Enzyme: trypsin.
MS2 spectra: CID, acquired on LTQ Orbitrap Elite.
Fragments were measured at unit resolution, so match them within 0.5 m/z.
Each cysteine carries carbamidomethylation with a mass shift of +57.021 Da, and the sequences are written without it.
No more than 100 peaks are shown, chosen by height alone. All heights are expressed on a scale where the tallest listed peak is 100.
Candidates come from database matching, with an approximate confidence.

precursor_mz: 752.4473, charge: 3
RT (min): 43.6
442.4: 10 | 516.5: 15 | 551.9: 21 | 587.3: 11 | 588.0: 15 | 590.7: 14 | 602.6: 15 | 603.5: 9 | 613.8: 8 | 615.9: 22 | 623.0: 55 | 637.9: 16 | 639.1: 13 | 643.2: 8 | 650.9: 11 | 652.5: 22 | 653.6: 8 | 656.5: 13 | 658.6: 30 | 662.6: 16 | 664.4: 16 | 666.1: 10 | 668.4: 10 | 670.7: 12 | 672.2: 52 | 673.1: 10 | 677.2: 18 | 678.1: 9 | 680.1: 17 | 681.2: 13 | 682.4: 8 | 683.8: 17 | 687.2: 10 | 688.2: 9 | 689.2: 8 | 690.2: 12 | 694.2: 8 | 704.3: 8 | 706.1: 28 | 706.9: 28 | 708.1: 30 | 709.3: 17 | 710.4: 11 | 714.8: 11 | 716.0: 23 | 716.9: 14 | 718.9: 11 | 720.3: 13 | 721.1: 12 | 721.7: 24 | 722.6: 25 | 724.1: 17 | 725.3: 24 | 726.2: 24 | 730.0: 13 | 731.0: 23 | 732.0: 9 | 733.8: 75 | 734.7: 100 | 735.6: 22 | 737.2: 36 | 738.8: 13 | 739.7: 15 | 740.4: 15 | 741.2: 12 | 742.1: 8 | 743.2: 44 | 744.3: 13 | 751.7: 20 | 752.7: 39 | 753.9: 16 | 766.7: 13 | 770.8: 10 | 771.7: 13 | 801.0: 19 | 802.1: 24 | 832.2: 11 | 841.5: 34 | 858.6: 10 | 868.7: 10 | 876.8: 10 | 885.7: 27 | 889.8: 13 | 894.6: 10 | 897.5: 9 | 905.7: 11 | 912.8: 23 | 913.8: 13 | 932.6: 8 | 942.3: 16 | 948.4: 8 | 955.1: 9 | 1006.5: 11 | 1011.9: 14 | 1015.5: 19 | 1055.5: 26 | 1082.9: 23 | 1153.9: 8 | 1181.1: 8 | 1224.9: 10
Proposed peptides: not identified